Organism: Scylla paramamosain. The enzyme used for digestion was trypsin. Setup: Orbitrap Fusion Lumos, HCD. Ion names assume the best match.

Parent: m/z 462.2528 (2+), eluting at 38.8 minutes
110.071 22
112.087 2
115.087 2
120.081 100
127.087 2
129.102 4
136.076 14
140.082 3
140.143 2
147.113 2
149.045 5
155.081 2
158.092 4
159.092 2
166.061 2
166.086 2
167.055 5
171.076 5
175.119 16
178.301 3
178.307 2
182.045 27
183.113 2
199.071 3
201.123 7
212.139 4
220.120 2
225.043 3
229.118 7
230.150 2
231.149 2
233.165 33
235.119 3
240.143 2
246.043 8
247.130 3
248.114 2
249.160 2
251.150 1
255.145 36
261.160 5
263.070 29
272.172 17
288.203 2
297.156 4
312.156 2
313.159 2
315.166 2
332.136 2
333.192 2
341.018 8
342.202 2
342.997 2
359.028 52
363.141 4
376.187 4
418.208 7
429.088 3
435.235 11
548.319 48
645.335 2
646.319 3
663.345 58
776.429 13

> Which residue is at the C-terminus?
Residue: arginine (R).

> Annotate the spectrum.
175.119 is y_1 +R, 272.172 is y_2 +P, 435.235 is y_3 +Y, 548.319 is y_4 +L, 663.345 is y_5 +D, 776.429 is y_6 +L, 261.160 is b_2 +FL, 376.187 is b_3 +D, 158.092 is y_1-NH3, 255.145 is y_2-NH3, 418.208 is y_3-NH3, 645.335 is y_5-H2O, 646.319 is y_5-NH3, 233.165 is a_2, 201.123 is int LD-CO, 229.118 is int LD, 342.202 is int LDL, 112.087 is imm. R-NH3, 120.081 is imm. F, 136.076 is imm. Y

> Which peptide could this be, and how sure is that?
FLDLYPR [99%]